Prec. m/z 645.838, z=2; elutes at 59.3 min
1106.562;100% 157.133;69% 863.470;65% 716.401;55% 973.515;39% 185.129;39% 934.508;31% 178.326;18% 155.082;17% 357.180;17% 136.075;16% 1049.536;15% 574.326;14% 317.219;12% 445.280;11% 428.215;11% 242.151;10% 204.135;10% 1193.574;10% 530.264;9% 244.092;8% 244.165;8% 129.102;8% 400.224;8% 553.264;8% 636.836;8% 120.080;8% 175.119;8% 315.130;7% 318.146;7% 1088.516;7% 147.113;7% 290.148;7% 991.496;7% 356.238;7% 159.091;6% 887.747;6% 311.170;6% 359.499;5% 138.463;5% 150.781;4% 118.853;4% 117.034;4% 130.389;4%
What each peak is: y1 (147.113) | y2 (204.135) | y3 (317.219) | y5 (445.280) | y6 (574.326) | y8 (716.401) | y9 (863.470) | y10 (934.508) | y11 (1049.536) | y12 (1106.562) | b2 (185.129) | b3 (242.151) | b4 (357.180) | b5 (428.215) | y1-H2O (129.102) | a2 (157.133) | a5 (400.224) | p-H2O^2+ (636.836) | immonium F (120.080)
Candidate peptides:
1. ALGDAFAAQ[+0.9840]GALGK: 99%
Modified residues: deamidation on Q9
Elemental formula: C57H91N15O19
Matched intensity: 69%
Cleavages seen: 10 of 13
Observed mass: 1289.661 Da
Residues whose order the peaks leave open: A1-L2, G10-A11

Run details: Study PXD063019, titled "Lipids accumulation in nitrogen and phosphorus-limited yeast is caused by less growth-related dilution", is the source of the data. Species in the dataset: Yarrowia lipolytica and Rhodotorula toruloides. Sample details: strain: IFO0880; material: cells; method: label-free data-dependent acquisition, Orbitrap Fusion Lumos. Proteins were proteolysed with trypsin. Method used for fragmentation: HCD.